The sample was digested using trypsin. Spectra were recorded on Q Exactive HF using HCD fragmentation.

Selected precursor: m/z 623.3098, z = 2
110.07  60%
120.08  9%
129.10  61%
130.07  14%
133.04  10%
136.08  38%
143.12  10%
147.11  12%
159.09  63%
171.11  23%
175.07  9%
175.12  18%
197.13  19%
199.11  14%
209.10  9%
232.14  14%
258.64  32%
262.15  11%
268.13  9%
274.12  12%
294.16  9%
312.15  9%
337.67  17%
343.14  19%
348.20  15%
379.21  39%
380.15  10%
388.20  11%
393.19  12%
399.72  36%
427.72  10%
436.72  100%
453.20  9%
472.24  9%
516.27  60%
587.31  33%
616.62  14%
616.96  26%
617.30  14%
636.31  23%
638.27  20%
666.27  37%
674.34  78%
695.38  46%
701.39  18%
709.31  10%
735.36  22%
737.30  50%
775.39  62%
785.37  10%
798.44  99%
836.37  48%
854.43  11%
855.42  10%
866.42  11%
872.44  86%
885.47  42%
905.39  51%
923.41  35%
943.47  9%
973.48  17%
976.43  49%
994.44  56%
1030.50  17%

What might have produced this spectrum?
#1 SSWSPPESLQK: 99%

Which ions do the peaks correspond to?
y(1) = 147.11, y(6) = 701.39, y(7) = 798.44, y(7)++ = 399.72, y(8) = 885.47, b(2) = 175.07, y(1)-H2O = 129.10, y(5)-NH3 = 587.31, y(5)-NH3++ = 294.16, b(3)-H2O = 343.14, immonium W = 159.09